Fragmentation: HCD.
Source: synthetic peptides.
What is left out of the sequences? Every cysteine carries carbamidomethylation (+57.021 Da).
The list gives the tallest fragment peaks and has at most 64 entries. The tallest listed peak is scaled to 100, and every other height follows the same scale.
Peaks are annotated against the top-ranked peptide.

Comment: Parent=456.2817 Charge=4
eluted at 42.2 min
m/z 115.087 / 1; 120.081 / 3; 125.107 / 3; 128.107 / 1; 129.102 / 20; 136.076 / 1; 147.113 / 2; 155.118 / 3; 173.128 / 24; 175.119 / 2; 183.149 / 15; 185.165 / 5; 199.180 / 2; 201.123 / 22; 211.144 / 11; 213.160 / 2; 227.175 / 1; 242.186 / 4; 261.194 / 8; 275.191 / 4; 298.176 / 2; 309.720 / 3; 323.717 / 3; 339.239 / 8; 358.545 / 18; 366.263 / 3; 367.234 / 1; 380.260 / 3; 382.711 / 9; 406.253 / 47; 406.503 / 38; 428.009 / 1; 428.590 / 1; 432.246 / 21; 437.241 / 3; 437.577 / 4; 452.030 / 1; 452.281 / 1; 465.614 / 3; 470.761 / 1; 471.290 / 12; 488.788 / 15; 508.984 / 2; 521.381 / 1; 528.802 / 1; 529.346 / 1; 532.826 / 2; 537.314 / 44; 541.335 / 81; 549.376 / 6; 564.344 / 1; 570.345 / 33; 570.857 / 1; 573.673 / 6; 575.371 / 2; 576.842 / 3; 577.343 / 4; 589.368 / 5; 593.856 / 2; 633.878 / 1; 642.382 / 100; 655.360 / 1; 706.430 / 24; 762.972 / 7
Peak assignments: [(175.119, "y1"), (382.711, "y6++"), (432.246, "y7++"), (488.788, "y8++"), (537.314, "y9++"), (358.545, "y9+++"), (593.856, "y10++"), (642.382, "y11++"), (428.590, "y11+++"), (706.430, "y12++"), (471.290, "y12+++"), (762.972, "y13++"), (508.984, "y13+++"), (541.335, "y14+++"), (406.253, "y14++++"), (570.345, "y15+++"), (428.009, "y15++++"), (201.123, "b2"), (298.176, "b3"), (528.802, "y9-NH3++"), (173.128, "a2"), (452.030, "parent-NH3++++"), (183.149, "internal PL-CO"), (185.165, "internal LV-CO"), (211.144, "internal PL"), (213.160, "internal LV"), (242.186, "internal LK"), (339.239, "internal PLK"), (367.234, "internal PLVG"), (549.376, "internal PLKPL"), (120.081, "imm F"), (406.503, "y14++++ 13C"), (452.281, "parent-NH3++++ 13C")]
Likeliest peptide: LSPLKPLPLVGTFQRR
Probability correct: 0.99
Not ruled out: nothing close
Monoisotopic mass: 1821.0989 Da; Precursor mass error: -0.6 ppm; Cleavages seen: 11 of 15; Residues whose order the peaks leave open: G11-R15